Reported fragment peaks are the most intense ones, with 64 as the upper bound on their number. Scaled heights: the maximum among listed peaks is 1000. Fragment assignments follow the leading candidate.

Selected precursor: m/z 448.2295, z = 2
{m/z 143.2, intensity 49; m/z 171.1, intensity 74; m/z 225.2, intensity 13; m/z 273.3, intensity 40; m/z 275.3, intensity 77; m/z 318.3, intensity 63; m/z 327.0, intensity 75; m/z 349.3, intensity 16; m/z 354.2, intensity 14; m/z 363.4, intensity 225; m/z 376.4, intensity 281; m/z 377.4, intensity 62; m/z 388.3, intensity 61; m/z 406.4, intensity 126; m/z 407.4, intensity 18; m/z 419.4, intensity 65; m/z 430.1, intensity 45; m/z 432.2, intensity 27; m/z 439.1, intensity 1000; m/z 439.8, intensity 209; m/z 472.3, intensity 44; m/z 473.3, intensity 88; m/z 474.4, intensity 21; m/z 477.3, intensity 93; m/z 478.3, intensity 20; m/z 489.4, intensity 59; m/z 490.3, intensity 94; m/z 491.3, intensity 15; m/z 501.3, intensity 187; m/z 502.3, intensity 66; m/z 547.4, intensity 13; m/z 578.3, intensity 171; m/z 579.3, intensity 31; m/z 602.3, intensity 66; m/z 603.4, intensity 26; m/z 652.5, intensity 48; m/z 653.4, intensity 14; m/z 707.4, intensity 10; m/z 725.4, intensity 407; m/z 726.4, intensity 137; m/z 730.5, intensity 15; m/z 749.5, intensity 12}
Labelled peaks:
- prec-H2O^2, 439.1
- y7, 725.4
- y7^2, 363.4
- y6, 578.3
- y7+i, 726.4
- y4, 406.4
- b5, 490.3
- y5, 477.3
- b5-NH3, 473.3
- b2, 171.1
- b4, 419.4
- b3, 318.3
- y4-H2O, 388.3
- a2, 143.2
- b5-H2O, 472.3
- y6+i, 579.3
- b5-NH3+i, 474.4
- y5+i, 478.3
- y4+i, 407.4
- y3, 349.3
- b5+i, 491.3
- b6, 547.4
- y7-H2O, 707.4
What it could be:
1) GLFTAGSDK | 0.99
PTMs: none
Chemical formula: C39H62N10O14
Theoretical neutral mass: 894.4447 Da
Intensity explained: 68%
Bonds covered: 5 of 8
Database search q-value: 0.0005
Observed mass: 894.444 Da

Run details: Species in the dataset: Bathymodiolus thermophilus and Bathymodiolus azoricus. Sample conditions: material: gill tissue. The sample was digested using trypsin. Fragment tolerance: 0.5 m/z.